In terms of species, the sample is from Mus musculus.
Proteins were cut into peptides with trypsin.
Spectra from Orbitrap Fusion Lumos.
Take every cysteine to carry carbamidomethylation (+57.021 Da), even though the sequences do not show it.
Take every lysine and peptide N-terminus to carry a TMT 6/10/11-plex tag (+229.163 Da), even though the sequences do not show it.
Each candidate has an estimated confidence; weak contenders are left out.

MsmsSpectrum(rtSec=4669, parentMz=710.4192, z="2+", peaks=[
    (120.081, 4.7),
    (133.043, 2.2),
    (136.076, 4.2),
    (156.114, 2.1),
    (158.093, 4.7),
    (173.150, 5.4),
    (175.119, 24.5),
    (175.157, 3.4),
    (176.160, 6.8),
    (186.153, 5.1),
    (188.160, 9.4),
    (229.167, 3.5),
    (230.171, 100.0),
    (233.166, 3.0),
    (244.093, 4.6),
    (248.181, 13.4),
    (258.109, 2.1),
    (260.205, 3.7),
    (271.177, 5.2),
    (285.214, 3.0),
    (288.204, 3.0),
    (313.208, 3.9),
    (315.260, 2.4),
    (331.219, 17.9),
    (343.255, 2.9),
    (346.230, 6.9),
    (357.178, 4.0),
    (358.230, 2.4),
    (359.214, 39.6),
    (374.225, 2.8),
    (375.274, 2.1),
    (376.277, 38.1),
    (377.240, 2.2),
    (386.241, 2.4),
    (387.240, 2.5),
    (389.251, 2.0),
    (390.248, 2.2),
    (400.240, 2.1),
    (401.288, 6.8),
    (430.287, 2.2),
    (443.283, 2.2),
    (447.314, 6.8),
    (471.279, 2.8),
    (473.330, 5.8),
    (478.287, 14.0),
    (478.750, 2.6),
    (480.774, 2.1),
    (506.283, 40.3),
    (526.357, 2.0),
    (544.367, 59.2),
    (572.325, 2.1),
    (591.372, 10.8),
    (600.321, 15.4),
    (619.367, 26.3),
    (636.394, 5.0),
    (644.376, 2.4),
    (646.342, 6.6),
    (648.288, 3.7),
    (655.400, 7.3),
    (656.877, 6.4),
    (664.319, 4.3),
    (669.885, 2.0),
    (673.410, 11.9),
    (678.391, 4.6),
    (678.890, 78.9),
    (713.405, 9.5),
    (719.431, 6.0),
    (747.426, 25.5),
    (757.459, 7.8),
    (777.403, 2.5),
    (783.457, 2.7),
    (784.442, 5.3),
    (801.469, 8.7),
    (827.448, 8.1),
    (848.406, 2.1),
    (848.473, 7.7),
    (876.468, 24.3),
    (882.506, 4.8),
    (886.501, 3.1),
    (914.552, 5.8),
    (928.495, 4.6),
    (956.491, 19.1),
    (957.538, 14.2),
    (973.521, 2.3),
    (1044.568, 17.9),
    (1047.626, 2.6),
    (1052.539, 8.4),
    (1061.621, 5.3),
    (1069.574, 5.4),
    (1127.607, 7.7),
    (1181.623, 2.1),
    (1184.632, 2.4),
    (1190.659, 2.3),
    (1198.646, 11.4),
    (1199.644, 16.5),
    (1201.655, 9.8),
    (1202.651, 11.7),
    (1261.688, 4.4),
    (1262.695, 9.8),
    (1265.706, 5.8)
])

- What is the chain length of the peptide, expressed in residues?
  It has 8 residues.

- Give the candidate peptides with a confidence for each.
  EFIQEPAK [confident]

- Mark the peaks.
  120.081 → immonium F
230.171 → whole tag
258.109 → internal QE
331.219 → a1
359.214 → b1
376.277 → y1
430.287 → y2-NH3
447.314 → y2
478.287 → a2
506.283 → b2
526.357 → y3-H2O
544.367 → y3
591.372 → a3
619.367 → b3
655.400 → y4-H2O
673.410 → y4
719.431 → a4
747.426 → b4
783.457 → y5-H2O
784.442 → y5-NH3
801.469 → y5
848.473 → a5
876.468 → b5
914.552 → y6
956.491 → b6-NH3
973.521 → b6
1044.568 → b7
1061.621 → y7
Apparently also in the isolation window: M[Oxidation]SAEINEIIR (2+), giving y1 175.119, y2 288.204, y3 401.288, y5 644.376, b4 664.319, y6 757.459, b5 777.403, y7 886.501, y8 957.538